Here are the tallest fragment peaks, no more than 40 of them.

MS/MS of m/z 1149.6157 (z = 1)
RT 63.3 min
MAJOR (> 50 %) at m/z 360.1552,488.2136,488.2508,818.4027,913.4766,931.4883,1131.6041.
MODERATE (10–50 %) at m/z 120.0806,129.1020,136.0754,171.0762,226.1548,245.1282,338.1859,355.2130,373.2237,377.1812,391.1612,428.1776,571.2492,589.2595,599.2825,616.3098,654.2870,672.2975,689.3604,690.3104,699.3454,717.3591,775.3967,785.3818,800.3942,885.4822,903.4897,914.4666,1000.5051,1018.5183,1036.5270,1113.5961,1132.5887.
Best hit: KPFDQTTISL
How sure: 99%
Chemical formula: C52H84N12O17
Calculated mass: 1148.6077 Da
Mass error: +0.6 ppm
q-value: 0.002
Source protein: Calponin-3 (CNN3, Q15417)
Location: 197-206
Measured neutral mass: 1148.608 Da
Order not shown by the fragments: K1-P2
Fragment matches:
immonium F: 120.0806
b2: 226.1548
internal PF: 245.1282
internal PFD: 360.1552
b3: 373.2237
internal FDQ: 391.1612
internal PFDQ: 488.2136
b4: 488.2508
internal PFDQT: 589.2595
b5-NH3: 599.2825
b5: 616.3098
a6: 689.3604
internal PFDQTT: 690.3104
b6-H2O: 699.3454
b6: 717.3591
b7-H2O: 800.3942
b7: 818.4027
a8: 903.4897
b8-H2O: 913.4766
b8-NH3: 914.4666
b8: 931.4883
b9-H2O: 1000.5051
b9: 1018.5183
precursor-H2O: 1131.6041
precursor-NH3: 1132.5887

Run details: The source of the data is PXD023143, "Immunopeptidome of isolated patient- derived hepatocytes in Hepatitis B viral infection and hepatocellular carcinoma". Species of origin: Homo sapiens. Experimental condition: extract: HLA-I bound peptides (immunoprecipitation). The workflow contained no protease digestion step. Tandem mass spectra were obtained on Orbitrap Fusion Lumos by means of HCD fragmentation.